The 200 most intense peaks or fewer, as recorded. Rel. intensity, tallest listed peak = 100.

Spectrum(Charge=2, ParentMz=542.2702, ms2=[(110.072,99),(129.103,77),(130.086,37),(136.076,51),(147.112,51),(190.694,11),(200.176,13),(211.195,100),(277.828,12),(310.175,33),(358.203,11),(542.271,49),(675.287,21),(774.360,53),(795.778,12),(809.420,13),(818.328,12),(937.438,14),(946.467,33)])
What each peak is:
- y1, 147.11
- y2, 310.18
- y6, 809.42
- y7, 946.47
- b5, 675.29
- b6, 774.36
- b7, 937.44
- y1-H2O, 129.10
- y1-NH3, 130.09
- p(2+), 542.27
- Imm-H, 110.07
- Imm-Y, 136.08
Possible sequences:
- HHRDEVYK 0.99
PTMs: none | Formula: C47H70N16O14 | Monoisotopic mass: 1082.5257 Da | Error: +0.1 ppm | Share of listed intensity explained: 76% | Bonds covered: 5 of 7 | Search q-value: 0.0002 | Source protein: Uncharacterized protein YurQ (yurQ, O32158) | Position in protein: 82-89 | Taxon: Bacillus subtilis | Precursor neutral mass: 1082.526 Da

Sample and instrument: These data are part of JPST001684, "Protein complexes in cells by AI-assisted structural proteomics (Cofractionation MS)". The biological source of the sample is Bacillus subtilis subsp. subtilis str. 168. Conditions of this sample: strain: 168. Digestion was done with trypsin. The data come from Q Exactive.